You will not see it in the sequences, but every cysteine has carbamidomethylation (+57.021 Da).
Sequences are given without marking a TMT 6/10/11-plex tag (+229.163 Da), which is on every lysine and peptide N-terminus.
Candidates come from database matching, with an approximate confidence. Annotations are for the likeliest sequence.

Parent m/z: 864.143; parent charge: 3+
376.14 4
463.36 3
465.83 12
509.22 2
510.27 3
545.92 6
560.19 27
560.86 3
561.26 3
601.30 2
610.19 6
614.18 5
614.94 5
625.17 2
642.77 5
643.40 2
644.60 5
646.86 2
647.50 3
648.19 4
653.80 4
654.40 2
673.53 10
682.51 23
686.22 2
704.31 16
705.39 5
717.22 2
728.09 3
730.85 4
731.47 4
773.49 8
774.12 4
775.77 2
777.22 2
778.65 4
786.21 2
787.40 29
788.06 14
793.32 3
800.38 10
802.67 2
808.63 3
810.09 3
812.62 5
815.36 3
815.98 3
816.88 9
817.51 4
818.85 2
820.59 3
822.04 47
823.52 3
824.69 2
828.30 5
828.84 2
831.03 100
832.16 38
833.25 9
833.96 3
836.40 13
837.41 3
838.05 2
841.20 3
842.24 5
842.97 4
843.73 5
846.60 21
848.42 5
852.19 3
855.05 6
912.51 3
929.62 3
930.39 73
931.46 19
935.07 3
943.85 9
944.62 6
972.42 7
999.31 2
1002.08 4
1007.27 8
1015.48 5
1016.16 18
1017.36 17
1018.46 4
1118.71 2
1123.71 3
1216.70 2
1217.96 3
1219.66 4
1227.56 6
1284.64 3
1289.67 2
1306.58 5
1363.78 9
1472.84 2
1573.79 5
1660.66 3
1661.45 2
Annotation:
376.14: y1 +K
560.19: y3 +PS
704.31: y5 +GS
930.39: y7 +PE
465.83: y7 2+
1227.56: y10 +PLS
614.18: y10 2+
1284.64: y11 +G
642.77: y11 2+
1123.71: y18 2+
1219.66: b7
1306.58: b8 +S
1363.78: b9 +G
682.51: b9 2+
730.85: b10 2+ +P
1573.79: b11 +L
787.40: b11 2+
1660.66: b12 +S
831.03: b12 2+
943.85: b14 2+ +PE
972.42: b15 2+ +G
1016.16: b16 2+ +S
815.36: y6-H2O
673.53: b9-H2O 2+
822.04: b12-H2O 2+
705.39: y5 isotope
931.46: y7 isotope
Top hit: DKTESVTSGPLSPEGSPSK
Certainty: very high
Competing matches: none
Modifications: only the fixed ones | Chemical formula: C103[13C]12H191N24[15N]3O39 | Calculated monoisotopic mass: 2589.4106 Da | Backbone bonds with an ion: 11 of 18 | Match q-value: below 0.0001 | Protein: Beta-adducin (Add2, Q9QYB8) | Species: Mus musculus | Observed mass: 2589.407 Da | Residues the ladder does not order: K2-T7, P13-E14, P17-S18

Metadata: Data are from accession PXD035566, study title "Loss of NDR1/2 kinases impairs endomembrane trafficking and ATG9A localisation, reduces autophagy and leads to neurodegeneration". Source species: Mus musculus. Sample conditions: strain: C57BL/6J background; material: hippocampus; time: postnatal day 20; extract: total proteome (phospho-enrichment flow-through), high-pH reversed-phase fraction; tmt mix: 5 control and 5 Ndr1/2 double knockout hippocampi; fraction: high-pH fraction 4. Proteins were digested with trypsin. Which instrument and fragmentation? Orbitrap Eclipse and CID. MS2 resolution: low (0.5 m/z tolerance).